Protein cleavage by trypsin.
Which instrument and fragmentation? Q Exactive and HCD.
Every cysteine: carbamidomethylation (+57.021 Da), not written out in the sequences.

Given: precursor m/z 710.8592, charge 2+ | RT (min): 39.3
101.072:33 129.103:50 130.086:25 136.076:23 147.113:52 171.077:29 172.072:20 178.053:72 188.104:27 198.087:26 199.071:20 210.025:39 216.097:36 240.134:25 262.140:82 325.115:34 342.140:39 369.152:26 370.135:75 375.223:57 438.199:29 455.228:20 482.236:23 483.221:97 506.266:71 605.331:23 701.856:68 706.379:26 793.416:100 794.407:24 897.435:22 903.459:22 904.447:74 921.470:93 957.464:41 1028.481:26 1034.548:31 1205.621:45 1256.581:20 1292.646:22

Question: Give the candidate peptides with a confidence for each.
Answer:
  QSGNIQSTVMLDK (99%)

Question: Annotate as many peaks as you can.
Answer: a1+ = 101.072 | y1-H2O+ = 129.103 | y1-NH3+ = 130.086 | y1+ = 147.113 | internal GN = 172.072 | a2+ = 188.104 | b2-H2O+ = 198.087 | b2-NH3+ = 199.071 | b2+ = 216.097 | y2+ = 262.140 | b4-H2O+ = 369.152 | b4-NH3+ = 370.135 | y3+ = 375.223 | b5-H2O+ = 482.236 | b5-NH3+ = 483.221 | y4+ = 506.266 | y5+ = 605.331 | parent-H2O++ = 701.856 | y6+ = 706.379 | y7+ = 793.416 | b9-H2O+ = 897.435 | y8-H2O+ = 903.459 | y8-NH3+ = 904.447 | y8+ = 921.470 | b10-H2O+ = 1028.481 | y9+ = 1034.548 | y11+ = 1205.621 | b12-H2O+ = 1256.581 | y12+ = 1292.646